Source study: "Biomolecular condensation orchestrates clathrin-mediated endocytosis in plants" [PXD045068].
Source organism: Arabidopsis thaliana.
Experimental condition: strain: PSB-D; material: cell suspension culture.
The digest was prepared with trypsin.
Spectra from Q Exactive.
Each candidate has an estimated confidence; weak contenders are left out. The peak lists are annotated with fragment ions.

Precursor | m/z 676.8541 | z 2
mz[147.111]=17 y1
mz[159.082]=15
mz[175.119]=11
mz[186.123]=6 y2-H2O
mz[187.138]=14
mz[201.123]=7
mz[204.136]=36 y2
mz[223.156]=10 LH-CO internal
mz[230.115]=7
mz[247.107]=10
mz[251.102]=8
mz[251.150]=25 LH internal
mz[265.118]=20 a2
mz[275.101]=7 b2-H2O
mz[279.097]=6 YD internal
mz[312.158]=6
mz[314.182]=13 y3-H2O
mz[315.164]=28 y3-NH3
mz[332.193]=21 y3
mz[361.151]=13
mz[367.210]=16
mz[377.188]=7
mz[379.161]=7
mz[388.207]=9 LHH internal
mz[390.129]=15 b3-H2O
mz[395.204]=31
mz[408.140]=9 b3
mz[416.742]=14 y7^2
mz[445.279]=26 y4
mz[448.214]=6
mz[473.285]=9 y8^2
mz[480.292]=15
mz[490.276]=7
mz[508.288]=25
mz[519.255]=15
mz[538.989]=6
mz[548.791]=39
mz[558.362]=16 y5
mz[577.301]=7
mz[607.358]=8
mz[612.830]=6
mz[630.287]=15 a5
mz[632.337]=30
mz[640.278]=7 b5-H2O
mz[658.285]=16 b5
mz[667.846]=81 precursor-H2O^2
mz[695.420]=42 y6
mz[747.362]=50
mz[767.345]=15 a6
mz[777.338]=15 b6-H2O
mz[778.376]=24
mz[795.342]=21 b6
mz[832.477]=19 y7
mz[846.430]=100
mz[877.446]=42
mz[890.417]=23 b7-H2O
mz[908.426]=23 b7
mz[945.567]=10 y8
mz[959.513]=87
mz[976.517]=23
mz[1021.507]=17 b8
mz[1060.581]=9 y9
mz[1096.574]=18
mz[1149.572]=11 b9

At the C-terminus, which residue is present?
K, lysine.

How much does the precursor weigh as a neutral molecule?
Subtract 1.00728 from the m/z and multiply the result by 2: 1351.694 Da.

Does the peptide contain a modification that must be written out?
Modifications to report: none.

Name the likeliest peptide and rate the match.
EYDLHHILQGK [99%]
Further peaks fit a co-eluting peptide: YSQVVSNALDMK (2+), giving b2 251.10, b3 379.16, b5 577.30, b7 778.38, y8 877.45, y9 976.52